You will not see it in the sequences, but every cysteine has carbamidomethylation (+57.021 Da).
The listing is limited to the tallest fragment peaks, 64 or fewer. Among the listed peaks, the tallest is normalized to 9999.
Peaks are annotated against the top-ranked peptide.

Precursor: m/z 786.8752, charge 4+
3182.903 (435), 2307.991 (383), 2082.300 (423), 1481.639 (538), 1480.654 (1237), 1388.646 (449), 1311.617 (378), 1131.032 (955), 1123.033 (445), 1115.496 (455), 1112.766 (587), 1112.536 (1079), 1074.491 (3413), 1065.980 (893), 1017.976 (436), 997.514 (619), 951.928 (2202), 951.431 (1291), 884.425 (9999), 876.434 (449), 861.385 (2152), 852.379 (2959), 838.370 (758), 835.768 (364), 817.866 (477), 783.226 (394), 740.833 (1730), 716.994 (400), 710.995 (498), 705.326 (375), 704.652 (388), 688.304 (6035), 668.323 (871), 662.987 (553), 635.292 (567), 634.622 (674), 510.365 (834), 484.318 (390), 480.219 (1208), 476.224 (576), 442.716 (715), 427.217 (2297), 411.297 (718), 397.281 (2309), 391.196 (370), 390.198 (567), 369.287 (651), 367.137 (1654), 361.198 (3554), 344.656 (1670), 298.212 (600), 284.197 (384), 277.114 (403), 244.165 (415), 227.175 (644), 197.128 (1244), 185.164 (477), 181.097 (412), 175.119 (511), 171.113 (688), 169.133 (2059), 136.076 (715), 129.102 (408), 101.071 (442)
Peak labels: 101.071: immonium Q, 169.133: PV-CO internal, 175.119: y(1), 197.128: PV internal, 344.656: y(5)++, 361.198: y(2), 367.137: b(3), 427.217: ETPV internal, 442.716: y(7)++, 476.224: y(3), 480.219: b(4), 688.304: y(5), 740.833: b(13)++, 817.866: b(15)++, 838.370: b(7), 852.379: b(16)-H2O++, 861.385: b(16)++, 884.425: y(7), 951.431: b(18)-H2O++, 951.928: b(18)-NH3++, 997.514: y(8), 1065.980: b(20)-NH3++, 1074.491: b(20)++, 1112.536: y(9), 1131.032: b(21)++, 1480.654: b(13)
Interpretation: DNHIQETPVHHGDPGSPTIDLPVPDDWR
ID confidence: 90%
Alternative assignments: none
Modified residues: none
Elemental formula: C137H202N40O46
Precursor mass error: +0.6 ppm
Explained intensity: 71%
Backbone bonds with an ion: 13 of 27
From protein: Lipoprotein LpqN (lpqN, O53780)
Position in protein: 67-94
Measured neutral mass: 3143.472 Da
Order taken from the database: D1-H3, Q5-T7, P8-D13, P14-G15, P17-I19, P22-V23, P24-D25

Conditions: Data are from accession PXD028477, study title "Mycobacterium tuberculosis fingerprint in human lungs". The study's record names Homo sapiens and Mycobacterium tuberculosis H37Rv. Sample conditions: material: exhaled breath condensate; extract: total protein, trypsin digest. Digestion: trypsin. What were the spectra measured on? Q Exactive HF-X.